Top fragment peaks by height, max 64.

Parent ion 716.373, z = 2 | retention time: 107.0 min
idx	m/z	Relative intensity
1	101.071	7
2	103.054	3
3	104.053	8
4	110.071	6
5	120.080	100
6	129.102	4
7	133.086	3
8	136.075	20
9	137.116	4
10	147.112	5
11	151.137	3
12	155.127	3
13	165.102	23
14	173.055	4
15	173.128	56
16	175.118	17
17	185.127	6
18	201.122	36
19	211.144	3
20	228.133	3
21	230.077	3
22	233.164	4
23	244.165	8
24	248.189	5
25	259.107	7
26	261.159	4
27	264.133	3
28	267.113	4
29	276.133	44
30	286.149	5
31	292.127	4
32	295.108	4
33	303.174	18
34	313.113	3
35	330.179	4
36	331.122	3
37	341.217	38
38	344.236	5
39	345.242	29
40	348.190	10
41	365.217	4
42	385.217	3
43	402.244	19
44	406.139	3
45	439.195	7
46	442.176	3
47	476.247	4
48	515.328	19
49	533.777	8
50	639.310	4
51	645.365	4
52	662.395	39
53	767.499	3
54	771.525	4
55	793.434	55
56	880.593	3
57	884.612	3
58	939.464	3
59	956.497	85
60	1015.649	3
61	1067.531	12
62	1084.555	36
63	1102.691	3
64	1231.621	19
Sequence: SLFQYMFLVQR [99%]
Monoisotopic mass: 1430.7380 Da
Share of listed intensity explained: 81%
Protein match: Dermatan-sulfate epimerase (DSE, Q9UL01)
Position in protein: 268-278
Precursor neutral mass: 1430.731 Da
Order taken from the database: S1-L2
Explained peaks: Imm-Q at 101.071, Imm-M at 104.053, Imm-F at 120.080, Imm-Y at 136.075, a2 at 173.128, y1 at 175.118, b2 at 201.122, VQ internal at 228.133, LF-CO internal at 233.164, LF internal at 261.159, QY-CO internal at 264.133, YM-CO internal at 267.113, FQ internal at 276.133, y2-NH3 at 286.149, QY internal at 292.127, YM internal at 295.108, y2 at 303.174, b3-H2O at 330.179, LVQ internal at 341.217, b3 at 348.190, y3-NH3 at 385.217, y3 at 402.244, FQY internal at 439.195, YMF internal at 442.176, b4 at 476.247, y4 at 515.328, b5 at 639.310, y5-NH3 at 645.365, y5 at 662.395, y6 at 793.434, y7-NH3 at 939.464, y7 at 956.497, y8-NH3 at 1067.531, y8 at 1084.555, y9 at 1231.621

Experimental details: The biological source of the sample is Homo sapiens. The sample: material: cultured cells; method: SILAC triplex (light, medium, heavy), Q Exactive HCD DDA; mixed cell types: embryonic stem cells, embryonic stem cell-derived MSC, bone marrow-derived MSC; extract: nuclear protein fraction; fraction: 11. The protease used was trypsin. The spectra were recorded with HCD fragmentation.